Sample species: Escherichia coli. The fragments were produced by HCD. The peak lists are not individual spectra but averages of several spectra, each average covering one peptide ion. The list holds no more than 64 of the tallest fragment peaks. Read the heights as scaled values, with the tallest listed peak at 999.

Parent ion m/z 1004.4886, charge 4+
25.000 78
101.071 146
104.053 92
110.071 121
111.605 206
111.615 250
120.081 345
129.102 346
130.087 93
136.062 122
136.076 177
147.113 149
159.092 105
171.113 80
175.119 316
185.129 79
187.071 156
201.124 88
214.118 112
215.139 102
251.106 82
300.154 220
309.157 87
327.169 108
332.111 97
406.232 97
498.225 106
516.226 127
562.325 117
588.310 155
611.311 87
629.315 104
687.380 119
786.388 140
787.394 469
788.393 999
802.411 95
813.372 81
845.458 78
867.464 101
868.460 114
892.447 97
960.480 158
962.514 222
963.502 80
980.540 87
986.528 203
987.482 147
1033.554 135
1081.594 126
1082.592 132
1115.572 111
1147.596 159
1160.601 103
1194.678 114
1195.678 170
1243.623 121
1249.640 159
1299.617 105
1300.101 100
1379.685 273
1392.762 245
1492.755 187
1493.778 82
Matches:
1) E(pyro)LENHMPRAFTEAQAEAM(ox)VTIVFSAGAEALDVGVEQR (doubtful, 30%)
2) E(pyro)LENHM(ox)PRAFTEAQAEAMVTIVFSAGAEALDVGVEQR (doubtful, 30%)
These differ only in where the modification sits.
Labelled peaks for the leading candidate:
25.000 78 n/a
101.071 146 Imm-Q
104.053 92 Imm-M
110.071 121 Imm-H
111.605 206 n/a
111.615 250 n/a
120.081 345 Imm-F
129.102 346 n/a
130.087 93 n/a
136.062 122 n/a
136.076 177 n/a
147.113 149 n/a
159.092 105 n/a
171.113 80 n/a
175.119 316 y1
185.129 79 n/a
187.071 156 n/a
201.124 88 n/a
214.118 112 n/a
215.139 102 n/a
251.106 82 n/a
300.154 220 n/a
309.157 87 n/a
327.169 108 n/a
332.111 97 n/a
406.232 97 n/a
498.225 106 n/a
516.226 127 n/a
562.325 117 n/a
588.310 155 y5
611.311 87 n/a
629.315 104 n/a
687.380 119 y6
786.388 140 n/a
787.394 469 n/a
788.393 999 n/a
802.411 95 y7
813.372 81 n/a
845.458 78 n/a
867.464 101 n/a
868.460 114 n/a
892.447 97 n/a
960.480 158 n/a
962.514 222 n/a
963.502 80 n/a
980.540 87 n/a
986.528 203 y9
987.482 147 n/a
1033.554 135 n/a
1081.594 126 n/a
1082.592 132 n/a
1115.572 111 y10
1147.596 159 n/a
1160.601 103 n/a
1194.678 114 n/a
1195.678 170 n/a
1243.623 121 y12
1249.640 159 n/a
1299.617 105 n/a
1300.101 100 n/a
1379.685 273 n/a
1392.762 245 n/a
1492.755 187 n/a
1493.778 82 n/a